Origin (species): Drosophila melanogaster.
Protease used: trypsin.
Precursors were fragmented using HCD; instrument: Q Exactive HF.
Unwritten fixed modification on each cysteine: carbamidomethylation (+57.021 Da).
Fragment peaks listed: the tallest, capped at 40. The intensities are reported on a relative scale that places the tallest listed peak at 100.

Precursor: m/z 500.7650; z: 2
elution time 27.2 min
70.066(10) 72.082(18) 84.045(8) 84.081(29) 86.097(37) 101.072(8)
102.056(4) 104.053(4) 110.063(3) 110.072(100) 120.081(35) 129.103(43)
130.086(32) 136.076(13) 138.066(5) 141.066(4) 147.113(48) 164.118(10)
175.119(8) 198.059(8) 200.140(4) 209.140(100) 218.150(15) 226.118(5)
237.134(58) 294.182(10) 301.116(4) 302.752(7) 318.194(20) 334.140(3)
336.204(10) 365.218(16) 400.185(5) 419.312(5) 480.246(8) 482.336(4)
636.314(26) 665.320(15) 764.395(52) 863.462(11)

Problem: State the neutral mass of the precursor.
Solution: Take the m/z, subtract 1.00728, multiply what remains by 2, and you get 999.515 Da.

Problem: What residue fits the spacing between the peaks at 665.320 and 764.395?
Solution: Peak-to-peak difference 99.075; matches valine (V), residue mass 99.068.

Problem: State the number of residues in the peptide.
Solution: Length: 9 residues.

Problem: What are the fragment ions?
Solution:
| m/z | ion |
|---|---|
| 147.113 | y1 |
| 218.150 | y2 |
| 365.218 | y3 |
| 480.246 | y4 |
| 665.320 | y6 |
| 764.395 | y7 |
| 863.462 | y8 |
| 237.134 | b2 |
| 336.204 | b3 |
| 636.314 | b6 |
| 129.103 | y1-H2O |
| 130.086 | y1-NH3 |
| 200.140 | y2-H2O |
| 318.194 | b3-H2O |
| 209.140 | a2 |
| 301.116 | int(GQD) |
| 334.140 | int(DFA) |
| 400.185 | int(VGQD) |
| 72.082 | imm V |
| 84.045 | imm Q-NH3 |
| 84.081 | imm K-NH3 |
| 101.072 | imm Q |
| 110.072 | imm H |
| 120.081 | imm F |

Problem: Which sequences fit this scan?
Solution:
1. HVVGQDFAK, probability 99%

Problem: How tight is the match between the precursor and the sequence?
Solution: Taking 500.7642 as the calculated m/z, the error equals +1.7 ppm.